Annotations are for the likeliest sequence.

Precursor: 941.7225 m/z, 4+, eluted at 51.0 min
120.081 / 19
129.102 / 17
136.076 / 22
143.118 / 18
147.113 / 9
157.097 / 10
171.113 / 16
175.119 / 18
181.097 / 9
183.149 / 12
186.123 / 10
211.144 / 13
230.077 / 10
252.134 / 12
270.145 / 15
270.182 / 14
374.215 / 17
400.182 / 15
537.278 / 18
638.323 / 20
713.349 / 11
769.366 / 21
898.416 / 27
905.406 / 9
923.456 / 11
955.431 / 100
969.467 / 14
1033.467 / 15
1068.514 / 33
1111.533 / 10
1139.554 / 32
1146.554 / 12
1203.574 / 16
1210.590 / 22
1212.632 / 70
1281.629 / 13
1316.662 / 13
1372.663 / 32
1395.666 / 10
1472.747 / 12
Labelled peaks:
m/z 175.119: y(1) +R
m/z 374.215: y(4) +GAA
m/z 537.278: y(5) +Y
m/z 638.323: y(6) +T
m/z 769.366: y(7) +M
m/z 898.416: y(8) +E
m/z 955.431: y(9) +G
m/z 1068.514: y(10) +I
m/z 1139.554: y(11) +A
m/z 1210.590: y(12) +A
m/z 1281.629: y(13) +A
m/z 1395.666: y(14) +N
m/z 157.097: b(2) +GV
m/z 270.182: b(3) +I
m/z 1472.747: b(14)
m/z 129.102: a(2)
m/z 143.118: internal LG-CO
m/z 171.113: internal LG
m/z 183.149: internal IP-CO
m/z 211.144: internal IP
m/z 230.077: internal ND
m/z 252.134: internal PTA-H2O
m/z 270.145: internal PTA
m/z 120.081: imm(F)
m/z 136.076: imm(Y)
Interpretation: GVIPLASMFEEQLGIPTALTNDANAAAIGEMTYGAAR - 0.90
Modified residues: none
Calculated mass: 3762.8597 Da
Precursor mass error: +0.3 ppm
Intensity explained: 67%
Neutral mass: 3762.861 Da

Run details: Protease: trypsin. Acquired on Q Exactive HF with HCD.